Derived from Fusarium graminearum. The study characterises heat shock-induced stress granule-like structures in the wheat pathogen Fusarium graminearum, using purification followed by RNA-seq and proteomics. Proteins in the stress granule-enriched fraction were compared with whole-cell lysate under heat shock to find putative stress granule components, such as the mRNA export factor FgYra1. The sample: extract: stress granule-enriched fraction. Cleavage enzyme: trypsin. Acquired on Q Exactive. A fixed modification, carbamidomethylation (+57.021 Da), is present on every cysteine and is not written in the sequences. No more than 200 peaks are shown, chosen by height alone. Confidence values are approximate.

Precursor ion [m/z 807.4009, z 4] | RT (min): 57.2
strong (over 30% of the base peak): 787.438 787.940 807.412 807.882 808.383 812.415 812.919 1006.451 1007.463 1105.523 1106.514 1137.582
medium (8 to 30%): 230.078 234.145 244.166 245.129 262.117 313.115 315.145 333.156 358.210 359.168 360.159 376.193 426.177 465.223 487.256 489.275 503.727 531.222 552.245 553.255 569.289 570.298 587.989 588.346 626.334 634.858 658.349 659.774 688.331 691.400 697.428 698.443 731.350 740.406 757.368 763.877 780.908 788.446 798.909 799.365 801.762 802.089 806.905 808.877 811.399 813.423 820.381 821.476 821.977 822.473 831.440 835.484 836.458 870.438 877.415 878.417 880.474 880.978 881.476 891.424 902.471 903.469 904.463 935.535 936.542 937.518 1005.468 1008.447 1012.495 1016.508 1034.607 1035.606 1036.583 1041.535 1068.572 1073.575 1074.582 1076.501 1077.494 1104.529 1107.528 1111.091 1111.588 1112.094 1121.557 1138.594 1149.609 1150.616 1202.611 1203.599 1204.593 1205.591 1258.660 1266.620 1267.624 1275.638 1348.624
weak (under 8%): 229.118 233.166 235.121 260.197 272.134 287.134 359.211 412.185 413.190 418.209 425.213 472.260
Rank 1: N(+0.98)AVEHPDIEVVAVNDPFIEPHYAVYM(+15.99)LK - high
Modifications: deamidation on N1 and oxidation on M26; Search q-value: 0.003; Source protein: Glyceraldehyde-3-phosphate dehydrogenase (FUG_LOCUS356247, A0A2H3FL45); Protein positions: 21-48; Organism: Gibberella zeae
Explained peaks:
mz,ion
260.197,y(2)
360.159,internal DPF
487.256,internal PFIE
503.727,b(9)^2
552.245,b(5)
553.255,b(10)^2
569.289,y(9)^2
570.298,y(4)
731.350,internal PHYAVY
740.406,y(6)
763.877,y(12)^2
812.415,y(13)^2
812.919,y(13)^2 13C
813.423,y(13)^2 13C2
877.415,b(8)
878.417,b(8) 13C
903.469,y(7)
1006.451,b(9)
1007.463,b(9) 13C
1105.523,b(10)
1111.091,y(19)^2
1111.588,y(19)^2 13C
1112.094,y(19)^2 13C2
1137.582,y(9)
1138.594,y(9) 13C
1204.593,b(11)
1205.591,b(11) 13C
1266.620,y(10)
1267.624,y(10) 13C
1275.638,b(12)